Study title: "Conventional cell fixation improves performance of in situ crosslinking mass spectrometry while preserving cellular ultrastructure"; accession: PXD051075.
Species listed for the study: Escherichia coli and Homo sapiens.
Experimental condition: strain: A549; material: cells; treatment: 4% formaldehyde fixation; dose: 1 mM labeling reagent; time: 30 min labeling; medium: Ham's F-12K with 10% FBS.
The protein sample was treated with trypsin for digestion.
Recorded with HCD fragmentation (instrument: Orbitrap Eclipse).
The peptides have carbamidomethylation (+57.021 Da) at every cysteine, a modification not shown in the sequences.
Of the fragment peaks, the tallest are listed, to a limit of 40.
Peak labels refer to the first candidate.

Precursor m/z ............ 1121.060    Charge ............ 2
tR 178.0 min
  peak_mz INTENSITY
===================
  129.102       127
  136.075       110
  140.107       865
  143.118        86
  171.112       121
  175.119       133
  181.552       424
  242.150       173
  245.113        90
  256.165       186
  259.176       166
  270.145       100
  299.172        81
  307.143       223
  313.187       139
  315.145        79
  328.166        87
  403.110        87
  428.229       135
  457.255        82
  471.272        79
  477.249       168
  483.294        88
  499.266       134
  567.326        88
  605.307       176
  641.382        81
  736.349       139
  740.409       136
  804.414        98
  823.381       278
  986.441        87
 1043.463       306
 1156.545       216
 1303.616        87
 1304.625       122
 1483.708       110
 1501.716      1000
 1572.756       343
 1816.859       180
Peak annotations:
  307.143 y2
  477.249 y4
  605.307 y5
  736.349 y6
  823.381 y7
  986.441 y8
  1043.463 y9
  1156.545 y10
  1303.616 y11
  1501.716 y13
  1572.756 y14
  171.112 b2
  242.150 b3
  483.294 b5
  740.409 b7
  129.102 y1-H2O
  1483.708 y13-H2O
  143.118 a2
  256.165 internal AK[Propionyl]
  270.145 internal APT
  299.172 internal QGL
  313.187 internal AK[Propionyl]G
  315.145 internal GWA
  428.229 internal K[Propionyl]GW
  499.266 internal AK[Propionyl]GW
  136.075 imm. Y
  1304.625 y11 isotope
Top candidate: GLAK[Propionyl]GWAPTFLGYSMQGLCK [0.90]
Formula: C103H157N25O27S2
Calculated mass: 2240.1122 Da
Matched intensity: 67%
Cleavages seen: 14 of 19
Residues whose order the peaks leave open: G1-L2, K4-G5, P8-T9, G17-L18, C19-K20